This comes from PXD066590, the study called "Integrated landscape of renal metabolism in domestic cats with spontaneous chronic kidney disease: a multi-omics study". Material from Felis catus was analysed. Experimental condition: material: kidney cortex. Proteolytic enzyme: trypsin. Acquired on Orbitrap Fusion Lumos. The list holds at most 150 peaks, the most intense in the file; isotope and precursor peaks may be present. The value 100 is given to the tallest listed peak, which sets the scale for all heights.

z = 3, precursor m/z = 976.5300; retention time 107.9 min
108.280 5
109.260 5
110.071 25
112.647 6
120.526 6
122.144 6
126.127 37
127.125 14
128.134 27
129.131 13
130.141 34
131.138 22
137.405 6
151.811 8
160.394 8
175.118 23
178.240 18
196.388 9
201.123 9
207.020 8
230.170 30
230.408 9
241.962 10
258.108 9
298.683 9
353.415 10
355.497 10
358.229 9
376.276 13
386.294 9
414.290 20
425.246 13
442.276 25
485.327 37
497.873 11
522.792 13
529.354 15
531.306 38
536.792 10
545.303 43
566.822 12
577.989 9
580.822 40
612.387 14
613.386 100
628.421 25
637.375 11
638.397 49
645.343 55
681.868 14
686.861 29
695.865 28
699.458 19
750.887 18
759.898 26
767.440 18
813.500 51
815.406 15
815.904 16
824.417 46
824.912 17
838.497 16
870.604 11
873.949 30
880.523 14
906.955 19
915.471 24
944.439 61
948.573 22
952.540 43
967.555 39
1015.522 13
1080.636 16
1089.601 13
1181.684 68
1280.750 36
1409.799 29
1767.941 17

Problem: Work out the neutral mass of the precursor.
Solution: Taking the proton mass 1.00728 off the m/z and then multiplying by 3 gives 2926.568 Da.

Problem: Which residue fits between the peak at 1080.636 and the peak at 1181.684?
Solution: A gap of 101.048 fits threonine (T), residue mass 101.048.

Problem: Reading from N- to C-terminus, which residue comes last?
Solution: R (arginine).

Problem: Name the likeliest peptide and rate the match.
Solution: [+229.1629]-AIAQPQNHAETQEVTLSLEPVPVAR (99%)

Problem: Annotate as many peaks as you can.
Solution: y1 +R at 175.12 | y4 +PVA at 442.28 | y6 +PV at 638.40 | y7 +E at 767.44 | y8 +L at 880.52 | y9 +S at 967.56 | y10 +L at 1080.64 | y11 +T at 1181.68 | y12 +V at 1280.75 | y13 +E at 1409.80 | y16 +ETQ at 1767.94 | b2 +[+229.1629]-AI at 414.29 | b3 +A at 485.33 | b4 +Q at 613.39 | b6 +PQ at 838.50 | b7 +N at 952.54 | b8 +H at 1089.60 | b8^2 at 545.30 | b9^2 +A at 580.82 | b10^2 +E at 645.34 | b11^2 +T at 695.87 | b12^2 +Q at 759.90 | b13^2 +E at 824.42 | b14^2 +V at 873.95 | y4-NH3 at 425.25 | b8-NH3^2 at 536.79 | b11-H2O^2 at 686.86 | b12-H2O^2 at 750.89 | b13-H2O^2 at 815.41 | b13-NH3^2 at 815.90 | b15-H2O^2 at 915.47 | b17-H2O^2 at 1015.52 | a2 at 386.29 | internal VT at 201.12 | internal QE at 258.11 | imm(H) at 110.07 | tag ion at 230.17 | reporter at 126.13 | reporter at 127.13 | reporter at 128.13 | reporter at 129.13 | reporter at 130.14 | reporter at 131.14 | b13^2+i at 824.91

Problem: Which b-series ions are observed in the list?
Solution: b2, b3, b4, b6, b7, b8, b9, b10, b11, b12, b13 and b14.

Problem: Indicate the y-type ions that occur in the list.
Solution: y1, y4, y6, y7, y8, y9, y10, y11, y12, y13 and y16.

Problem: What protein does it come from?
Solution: Ig-like domain-containing protein (NECTIN2, A0ABI7Y602), residues 165 to 189.

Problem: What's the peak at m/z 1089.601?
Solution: m/z 1089.601 represents b8, namely the first 8 residues (AIAQPQNH), charge 1+.